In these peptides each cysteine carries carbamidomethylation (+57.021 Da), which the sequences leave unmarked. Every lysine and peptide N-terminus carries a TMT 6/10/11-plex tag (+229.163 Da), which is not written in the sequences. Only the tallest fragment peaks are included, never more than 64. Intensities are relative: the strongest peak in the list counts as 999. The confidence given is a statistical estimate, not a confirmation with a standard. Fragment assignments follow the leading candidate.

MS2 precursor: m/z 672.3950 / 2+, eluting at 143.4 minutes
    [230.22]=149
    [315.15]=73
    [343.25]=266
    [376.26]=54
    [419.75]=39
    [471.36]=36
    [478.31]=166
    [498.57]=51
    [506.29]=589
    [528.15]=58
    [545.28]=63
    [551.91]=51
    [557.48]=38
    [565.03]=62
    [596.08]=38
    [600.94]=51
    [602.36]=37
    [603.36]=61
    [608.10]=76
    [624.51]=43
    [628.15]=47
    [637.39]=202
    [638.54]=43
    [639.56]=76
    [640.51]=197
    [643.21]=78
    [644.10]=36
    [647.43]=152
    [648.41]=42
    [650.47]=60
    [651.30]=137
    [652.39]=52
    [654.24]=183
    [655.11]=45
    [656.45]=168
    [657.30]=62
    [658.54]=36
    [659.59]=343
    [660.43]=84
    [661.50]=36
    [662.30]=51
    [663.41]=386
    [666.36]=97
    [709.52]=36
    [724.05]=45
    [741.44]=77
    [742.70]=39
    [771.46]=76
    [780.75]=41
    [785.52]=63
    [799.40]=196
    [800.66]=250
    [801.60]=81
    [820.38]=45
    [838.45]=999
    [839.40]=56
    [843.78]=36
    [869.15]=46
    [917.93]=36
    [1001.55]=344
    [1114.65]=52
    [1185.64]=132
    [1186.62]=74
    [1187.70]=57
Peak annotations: y5 at 545.28, y7 +PV at 741.44, y8 +P at 838.45, y8^2 at 419.75, y9 +Y at 1001.55, b1 +L at 343.25, b2 +Y at 506.29, b3 +P at 603.36, b5 +PV at 799.40, y8-H2O at 820.38, a1 at 315.15, a2 at 478.31, a5 at 771.46, precursor-H2O^2 at 663.41, y8 isotope at 839.40
Matches:
#1 LYPPVPSVSR: high
Modified residues: only the fixed ones | Intensity explained: 46% | Bond coverage: 4 of 9 | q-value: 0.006 | Order taken from the database: P4-V5, P6-R10

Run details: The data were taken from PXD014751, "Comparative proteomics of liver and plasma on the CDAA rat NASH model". Taxonomy: Rattus norvegicus. Conditions of this sample: strain: Han Wistar (RjHan:WI); time: 12 weeks on diet; diet: CDAA and CSAA animals mixed in one TMT plex. Protease for the digest: trypsin. Fragmentation was carried out by CID, with Orbitrap Fusion Lumos as the instrument. Fragments were measured at unit resolution, so match them within 0.5 m/z.